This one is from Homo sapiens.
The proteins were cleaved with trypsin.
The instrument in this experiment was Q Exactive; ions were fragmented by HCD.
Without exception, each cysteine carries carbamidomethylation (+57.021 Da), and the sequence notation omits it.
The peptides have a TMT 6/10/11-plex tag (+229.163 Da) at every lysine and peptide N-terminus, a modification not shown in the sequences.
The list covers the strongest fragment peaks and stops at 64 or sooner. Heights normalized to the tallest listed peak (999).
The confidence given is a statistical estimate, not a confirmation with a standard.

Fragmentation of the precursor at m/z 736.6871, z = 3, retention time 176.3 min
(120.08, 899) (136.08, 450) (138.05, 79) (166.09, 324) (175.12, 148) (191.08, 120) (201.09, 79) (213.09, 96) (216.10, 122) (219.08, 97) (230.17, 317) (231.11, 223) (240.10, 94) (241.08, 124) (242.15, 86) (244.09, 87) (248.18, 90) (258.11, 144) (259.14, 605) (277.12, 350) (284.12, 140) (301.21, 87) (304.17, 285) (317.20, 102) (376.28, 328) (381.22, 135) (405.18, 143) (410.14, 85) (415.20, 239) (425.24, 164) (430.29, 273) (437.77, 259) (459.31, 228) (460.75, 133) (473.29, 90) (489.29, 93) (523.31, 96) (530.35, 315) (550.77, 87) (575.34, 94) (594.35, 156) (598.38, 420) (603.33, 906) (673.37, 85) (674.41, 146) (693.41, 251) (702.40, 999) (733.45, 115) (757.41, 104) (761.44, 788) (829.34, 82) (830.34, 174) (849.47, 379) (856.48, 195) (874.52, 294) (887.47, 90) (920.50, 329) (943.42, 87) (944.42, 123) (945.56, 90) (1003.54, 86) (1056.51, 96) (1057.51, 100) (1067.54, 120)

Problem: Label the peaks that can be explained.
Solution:
y1 166.09
b1 301.21
b3 489.29
b4 603.33
b5 702.40
b6 849.47
b7 920.50
b8 1067.54
y2-H2O 277.12
y3-H2O 405.18
b8-CH4SO 1003.54
a4 575.34
a5 674.41
int M(+15.99)FD 410.14
immonium F 120.08
intact tag 230.17

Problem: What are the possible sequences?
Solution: ATSNVFAM(+15.99)FDQSQIQEF
P(correct): 99%
Could also be: none in contention

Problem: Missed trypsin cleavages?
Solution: It has none.

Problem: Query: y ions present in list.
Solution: y1.

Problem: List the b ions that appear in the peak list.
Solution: b1, b3, b4, b5, b6, b7 and b8.